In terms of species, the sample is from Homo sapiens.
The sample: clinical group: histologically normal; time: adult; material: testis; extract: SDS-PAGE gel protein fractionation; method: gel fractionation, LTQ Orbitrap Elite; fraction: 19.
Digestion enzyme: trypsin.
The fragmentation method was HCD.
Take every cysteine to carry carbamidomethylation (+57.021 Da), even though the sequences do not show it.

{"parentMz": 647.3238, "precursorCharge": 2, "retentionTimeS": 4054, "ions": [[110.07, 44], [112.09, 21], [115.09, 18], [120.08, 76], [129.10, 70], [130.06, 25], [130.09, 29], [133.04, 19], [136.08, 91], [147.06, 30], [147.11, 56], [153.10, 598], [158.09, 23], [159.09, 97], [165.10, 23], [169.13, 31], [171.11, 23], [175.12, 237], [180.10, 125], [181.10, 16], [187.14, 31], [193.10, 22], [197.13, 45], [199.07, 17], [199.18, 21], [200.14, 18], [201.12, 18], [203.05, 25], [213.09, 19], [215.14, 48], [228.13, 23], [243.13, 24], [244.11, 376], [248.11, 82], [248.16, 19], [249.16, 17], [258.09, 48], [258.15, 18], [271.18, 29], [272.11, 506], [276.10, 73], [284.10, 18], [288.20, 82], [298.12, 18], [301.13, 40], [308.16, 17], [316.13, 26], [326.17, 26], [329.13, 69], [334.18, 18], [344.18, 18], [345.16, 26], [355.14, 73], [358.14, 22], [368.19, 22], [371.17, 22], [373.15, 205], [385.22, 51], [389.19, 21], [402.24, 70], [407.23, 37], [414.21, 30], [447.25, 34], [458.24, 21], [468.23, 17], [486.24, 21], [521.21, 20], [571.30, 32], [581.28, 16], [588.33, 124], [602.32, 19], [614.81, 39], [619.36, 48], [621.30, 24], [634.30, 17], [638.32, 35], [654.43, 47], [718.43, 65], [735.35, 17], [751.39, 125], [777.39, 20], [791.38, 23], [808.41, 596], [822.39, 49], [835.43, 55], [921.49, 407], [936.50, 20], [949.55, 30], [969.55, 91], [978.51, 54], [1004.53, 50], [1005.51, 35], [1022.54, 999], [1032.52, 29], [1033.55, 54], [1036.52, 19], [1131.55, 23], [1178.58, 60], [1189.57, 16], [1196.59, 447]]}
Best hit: [Carbamyl]-PMTLGYWNIR [firm, 99%]
Modifications: carbamylation on the N-terminus
Chemical formula: C59H88N16O15S
Precursor mass error: -0.4 ppm
Species: Homo sapiens
Measured neutral mass: 1292.633 Da
Stretches of unproven order: P1-M2
Assignments: y1 (175.12) | y2 (288.20) | y3 (402.24) | y4 (588.33) | y5 (751.39) | y6 (808.41) | y7 (921.49) | y8 (1022.54) | b2 (272.11) | b3 (373.15) | b4 (486.24) | y1-NH3 (158.09) | y2-NH3 (271.18) | y3-NH3 (385.22) | y4-NH3 (571.30) | y6-NH3 (791.38) | y8-H2O (1004.53) | y8-NH3 (1005.51) | b3-H2O (355.14) | b4-H2O (468.23) | a2 (244.11) | a3 (345.16) | a4 (458.24) | prec-H2O++ (638.32) | internal-LG (171.11) | internal-TL-CO (187.14) | internal-TL-H2O (197.13) | internal-NI-CO (200.14) | internal-TL (215.14) | internal-NI (228.13) | internal-WN (301.13) | internal-LGY (334.18) | internal-WNI (414.21) | internal-GYWN (521.21) | imm. R-NH3 (112.09) | imm. Y (136.08) | imm. W (159.09)